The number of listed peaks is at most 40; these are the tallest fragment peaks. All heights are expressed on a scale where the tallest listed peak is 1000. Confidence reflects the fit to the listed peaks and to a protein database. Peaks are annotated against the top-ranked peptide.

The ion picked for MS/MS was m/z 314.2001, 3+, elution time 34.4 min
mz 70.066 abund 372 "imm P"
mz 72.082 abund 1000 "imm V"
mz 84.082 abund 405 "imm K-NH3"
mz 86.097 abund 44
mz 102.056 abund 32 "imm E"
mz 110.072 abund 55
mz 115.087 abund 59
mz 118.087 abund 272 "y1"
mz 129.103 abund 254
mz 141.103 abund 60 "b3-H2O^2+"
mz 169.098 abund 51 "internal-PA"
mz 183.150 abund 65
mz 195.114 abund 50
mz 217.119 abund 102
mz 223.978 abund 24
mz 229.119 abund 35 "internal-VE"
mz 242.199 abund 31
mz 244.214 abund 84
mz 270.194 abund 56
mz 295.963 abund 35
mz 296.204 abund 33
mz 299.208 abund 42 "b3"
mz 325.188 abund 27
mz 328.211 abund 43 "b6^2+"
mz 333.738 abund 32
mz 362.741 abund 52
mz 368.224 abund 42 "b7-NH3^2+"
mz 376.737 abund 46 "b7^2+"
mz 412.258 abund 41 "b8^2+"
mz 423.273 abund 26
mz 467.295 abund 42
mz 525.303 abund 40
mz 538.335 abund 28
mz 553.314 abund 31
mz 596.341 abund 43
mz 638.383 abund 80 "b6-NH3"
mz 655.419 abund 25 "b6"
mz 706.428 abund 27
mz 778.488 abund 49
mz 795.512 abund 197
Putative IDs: {"KVAKVEPAV": 0.98}
Elemental formula: C43H77N11O12
Calculated monoisotopic mass: 939.5753 Da
Error: +3.3 ppm
Intensity explained: 63%
Backbone bonds with an ion: 4 of 8
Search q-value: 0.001
From protein: Ribosome-binding protein 1 (RRBP1, Q9P2E9)
Taxon: Homo sapiens
Precursor neutral mass: 939.578 Da
Residues whose order the peaks leave open: K1-A3, K4-E6

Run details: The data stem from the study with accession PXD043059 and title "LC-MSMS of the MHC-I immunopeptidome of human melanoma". The sample comes from Homo sapiens. Conditions of this sample: extract: MHC class I immunoprecipitated peptides. No digest: the peptides were measured without adding a protease. Instrument of acquisition: orbitrap.